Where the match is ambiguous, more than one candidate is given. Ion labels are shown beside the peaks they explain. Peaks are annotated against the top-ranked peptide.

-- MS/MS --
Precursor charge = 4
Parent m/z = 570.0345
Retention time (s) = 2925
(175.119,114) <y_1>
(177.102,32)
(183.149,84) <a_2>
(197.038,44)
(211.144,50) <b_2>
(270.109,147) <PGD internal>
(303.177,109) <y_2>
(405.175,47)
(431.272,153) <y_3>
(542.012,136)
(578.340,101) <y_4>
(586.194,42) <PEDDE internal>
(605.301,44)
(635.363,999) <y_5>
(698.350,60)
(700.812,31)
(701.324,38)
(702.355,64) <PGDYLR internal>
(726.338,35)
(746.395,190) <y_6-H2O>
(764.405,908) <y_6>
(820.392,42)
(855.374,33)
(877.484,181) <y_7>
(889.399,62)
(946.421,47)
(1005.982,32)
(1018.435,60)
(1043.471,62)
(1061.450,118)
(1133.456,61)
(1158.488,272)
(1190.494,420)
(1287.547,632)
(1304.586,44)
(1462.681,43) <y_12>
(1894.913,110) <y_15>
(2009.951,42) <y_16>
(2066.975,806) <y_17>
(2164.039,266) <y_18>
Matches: {"LPGDYLRPEDDEIEGFKQR": 0.99}
Elemental formula: C100H153N27O34 | Monoisotopic mass: 2276.1073 Da | Precursor mass error: +0.7 ppm | Share of listed intensity explained: 65% | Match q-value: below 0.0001 | Protein: Cleavage and polyadenylation specificity factor subunit 5 (SMACR_01968, A0A8S8ZQR3) | Protein positions: 98-116

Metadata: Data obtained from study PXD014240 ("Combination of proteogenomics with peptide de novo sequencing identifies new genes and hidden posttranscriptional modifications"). Organism of origin: Sordaria macrospora. The sample: strain: R19027 (wild type); genotype: wild type; genome: PRJNA391581; material: mycelium; time: 7 days; medium: BMM liquid medium; method: trypsin digestion, pH 8. Cleaved with trypsin.